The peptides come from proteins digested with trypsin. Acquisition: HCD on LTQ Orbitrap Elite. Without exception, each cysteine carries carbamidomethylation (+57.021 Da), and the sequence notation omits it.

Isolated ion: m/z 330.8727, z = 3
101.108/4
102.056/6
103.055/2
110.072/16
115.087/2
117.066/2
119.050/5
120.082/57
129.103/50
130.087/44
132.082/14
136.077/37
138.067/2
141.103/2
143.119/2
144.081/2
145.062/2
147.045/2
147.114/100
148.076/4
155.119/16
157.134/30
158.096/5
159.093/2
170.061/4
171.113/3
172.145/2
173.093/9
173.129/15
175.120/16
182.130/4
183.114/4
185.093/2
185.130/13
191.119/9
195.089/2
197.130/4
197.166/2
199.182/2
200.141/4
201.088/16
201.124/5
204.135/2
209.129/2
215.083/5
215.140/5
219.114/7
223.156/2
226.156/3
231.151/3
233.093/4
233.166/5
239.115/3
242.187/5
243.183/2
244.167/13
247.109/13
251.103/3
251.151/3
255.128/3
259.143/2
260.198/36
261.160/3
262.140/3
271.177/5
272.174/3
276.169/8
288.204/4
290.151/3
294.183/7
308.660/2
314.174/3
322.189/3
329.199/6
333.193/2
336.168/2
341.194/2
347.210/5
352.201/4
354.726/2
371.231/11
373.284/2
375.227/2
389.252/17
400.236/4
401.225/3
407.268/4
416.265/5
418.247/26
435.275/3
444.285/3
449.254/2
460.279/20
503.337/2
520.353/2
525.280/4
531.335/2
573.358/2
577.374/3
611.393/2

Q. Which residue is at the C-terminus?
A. Residue: lysine (K).

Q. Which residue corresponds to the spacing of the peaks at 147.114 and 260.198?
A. That is a gap of 113.084, so it matches leucine or isoleucine (L/I) (residue mass 113.084).

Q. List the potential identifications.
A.
- KAFAIAEIK (99%)

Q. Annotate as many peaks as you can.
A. 147.114 (y1) | 260.198 (y2) | 460.279 (y4) | 200.141 (b2) | 347.210 (b3) | 418.247 (b4) | 531.335 (b5) | 129.103 (y1-H2O) | 130.087 (y1-NH3) | 242.187 (y2-H2O) | 371.231 (y3-H2O) | 182.130 (b2-H2O) | 183.114 (b2-NH3) | 329.199 (b3-H2O) | 400.236 (b4-H2O) | 401.225 (b4-NH3) | 101.108 (a1) | 172.145 (a2) | 503.337 (a5) | 157.134 (int(AI-CO)) | 173.093 (int(AE-CO)) | 185.130 (int(AI)) | 191.119 (int(AF-CO)) | 201.088 (int(AE)) | 219.114 (int(AF)) | 290.151 (int(AFA)) | 314.174 (int(IAE)) | 102.056 (imm(E)) | 120.082 (imm(F))

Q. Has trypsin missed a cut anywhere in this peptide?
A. Missed cleavages: 1; C-terminal to K1.

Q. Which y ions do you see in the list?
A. y1, y2 and y4.

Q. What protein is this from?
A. Mitochondrial 37S ribosomal protein MRPS17 (CAALFM_C400660WA, Q59SJ6), residues 70 to 78.